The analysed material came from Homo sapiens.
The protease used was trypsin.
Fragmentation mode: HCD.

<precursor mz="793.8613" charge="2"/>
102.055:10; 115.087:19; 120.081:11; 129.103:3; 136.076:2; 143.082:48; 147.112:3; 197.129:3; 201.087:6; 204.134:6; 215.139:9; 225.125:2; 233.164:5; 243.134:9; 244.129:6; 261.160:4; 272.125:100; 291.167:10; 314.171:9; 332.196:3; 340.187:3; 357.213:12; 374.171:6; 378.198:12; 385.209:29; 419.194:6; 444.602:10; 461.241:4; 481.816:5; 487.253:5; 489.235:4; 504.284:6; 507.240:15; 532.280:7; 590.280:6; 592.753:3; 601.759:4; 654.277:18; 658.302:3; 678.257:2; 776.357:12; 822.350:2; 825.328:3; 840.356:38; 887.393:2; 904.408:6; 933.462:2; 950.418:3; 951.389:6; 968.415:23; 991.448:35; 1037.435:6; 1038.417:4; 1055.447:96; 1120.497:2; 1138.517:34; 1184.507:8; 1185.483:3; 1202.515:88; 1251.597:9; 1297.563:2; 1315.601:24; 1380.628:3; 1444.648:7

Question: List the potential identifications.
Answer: AAELFSQWM(+15.99)ESSGK [0.99]

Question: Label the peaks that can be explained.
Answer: 147.112 is y1, 204.134 is y2, 291.167 is y3, 378.198 is y4, 507.240 is y5, 654.277 is y6, 840.356 is y7, 968.415 is y8, 1055.447 is y9, 1202.515 is y10, 601.759 is y10++, 1315.601 is y11, 658.302 is y11++, 1444.648 is y12, 143.082 is b2, 272.125 is b3, 385.209 is b4, 532.280 is b5, 129.103 is y1-H2O, 489.235 is y5-H2O, 590.280 is y6-CH4SO, 776.357 is y7-CH4SO, 822.350 is y7-H2O, 951.389 is y8-NH3, 991.448 is y9-CH4SO, 1037.435 is y9-H2O, 1038.417 is y9-NH3, 1138.517 is y10-CH4SO, 1184.507 is y10-H2O, 1185.483 is y10-NH3, 592.753 is y10-H2O++, 1251.597 is y11-CH4SO, 115.087 is a2, 244.129 is a3, 357.213 is a4, 504.284 is a5, 201.087 is internal AE, 215.139 is internal EL-CO, 225.125 is internal EL-H2O, 233.164 is internal LF-CO, 243.134 is internal EL, 261.160 is internal LF, 314.171 is internal AEL, 461.241 is internal AELF, 102.055 is imm. E, 120.081 is imm. F

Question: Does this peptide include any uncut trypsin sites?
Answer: No.

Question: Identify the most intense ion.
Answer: The ion b3 accounts for m/z 272.125: the first 3 residues (AAE), charge 1+.